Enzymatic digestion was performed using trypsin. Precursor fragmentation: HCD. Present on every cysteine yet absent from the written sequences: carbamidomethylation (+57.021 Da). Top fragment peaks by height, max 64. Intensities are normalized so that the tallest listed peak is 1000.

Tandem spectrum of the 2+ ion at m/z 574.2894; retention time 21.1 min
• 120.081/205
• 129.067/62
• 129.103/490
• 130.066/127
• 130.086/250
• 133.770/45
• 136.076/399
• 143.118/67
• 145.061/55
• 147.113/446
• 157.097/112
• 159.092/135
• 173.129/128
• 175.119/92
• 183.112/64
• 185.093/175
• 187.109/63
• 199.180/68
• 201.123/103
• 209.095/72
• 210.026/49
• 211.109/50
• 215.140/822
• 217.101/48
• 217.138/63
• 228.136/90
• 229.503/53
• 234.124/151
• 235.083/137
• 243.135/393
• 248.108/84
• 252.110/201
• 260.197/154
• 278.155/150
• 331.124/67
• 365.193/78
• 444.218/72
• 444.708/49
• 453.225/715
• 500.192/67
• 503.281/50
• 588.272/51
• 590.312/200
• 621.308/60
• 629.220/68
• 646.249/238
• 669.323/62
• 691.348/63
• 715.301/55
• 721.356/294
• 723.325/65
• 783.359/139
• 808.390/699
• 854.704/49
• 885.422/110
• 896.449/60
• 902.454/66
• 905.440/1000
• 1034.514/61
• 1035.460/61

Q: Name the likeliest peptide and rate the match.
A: IEPSMSNEIK (confidence 99%)

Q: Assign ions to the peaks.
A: y1-H2O = 129.103; y1-NH3 = 130.086; y1 = 147.113; PS-CO internal = 157.097; PS internal = 185.093; a2 = 215.140; b2 = 243.135; y2 = 260.197; SNE internal = 331.124; y8-H2O++ = 444.218; y8-NH3++ = 444.708; y8++ = 453.225; y4 = 503.281; y5 = 590.312; PSMSNE internal = 646.249; y6 = 721.356; y7 = 808.390; y8 = 905.440

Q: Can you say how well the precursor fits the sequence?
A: The calculated m/z equals 574.2868; accordingly, the error equals +4.5 ppm.

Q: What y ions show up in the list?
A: y1, y2, y4, y5, y6, y7 and y8.